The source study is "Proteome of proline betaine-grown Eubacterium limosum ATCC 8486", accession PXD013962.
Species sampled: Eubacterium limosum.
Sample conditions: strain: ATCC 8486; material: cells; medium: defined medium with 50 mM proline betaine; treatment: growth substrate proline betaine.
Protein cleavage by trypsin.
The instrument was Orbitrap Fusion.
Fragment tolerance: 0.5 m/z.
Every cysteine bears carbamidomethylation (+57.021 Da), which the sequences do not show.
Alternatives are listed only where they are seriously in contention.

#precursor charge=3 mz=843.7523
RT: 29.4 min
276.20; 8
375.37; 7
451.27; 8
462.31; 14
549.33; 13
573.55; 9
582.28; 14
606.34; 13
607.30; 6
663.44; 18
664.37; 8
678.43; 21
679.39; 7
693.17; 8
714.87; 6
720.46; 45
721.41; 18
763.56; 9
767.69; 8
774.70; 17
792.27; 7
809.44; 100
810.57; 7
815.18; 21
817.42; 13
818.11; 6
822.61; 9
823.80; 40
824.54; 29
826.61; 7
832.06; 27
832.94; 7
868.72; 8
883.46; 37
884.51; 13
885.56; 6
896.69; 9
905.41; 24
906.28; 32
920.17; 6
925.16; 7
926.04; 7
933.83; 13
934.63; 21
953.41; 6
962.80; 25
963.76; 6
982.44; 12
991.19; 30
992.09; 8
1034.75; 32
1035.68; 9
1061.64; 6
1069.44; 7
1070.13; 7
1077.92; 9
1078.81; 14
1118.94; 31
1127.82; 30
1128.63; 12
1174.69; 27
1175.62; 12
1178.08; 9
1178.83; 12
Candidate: IVAYCTEHSIPLYVYGGGSSVTR [0.99]
Molecular formula: C113H173N29O35S | Monoisotopic mass: 2528.2370 Da | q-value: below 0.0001 | Neutral mass: 2528.235 Da | Stretches of unproven order: I1-S9, P11-L12
Explained peaks:
276.20	y2
375.37	y3
462.31	y4
549.33	y5
573.55	y11(2+)
606.34	y6
663.44	y7
664.37	y7 13C
678.43	y13(2+)
693.17	b12(2+)
720.46	y8
721.41	y8 13C
774.70	b13(2+)
809.44	a7
815.18	b14-H2O(2+)
823.80	b14(2+)
883.46	y9
884.51	y9 13C
896.69	b15-H2O(2+)
905.41	b15(2+)
925.16	b16-H2O(2+)
962.80	b17(2+)
991.19	b18(2+)
1034.75	b19(2+)
1061.64	b9
1127.82	b21(2+)
1174.69	b10
1175.62	b10 13C
1178.08	b22(2+)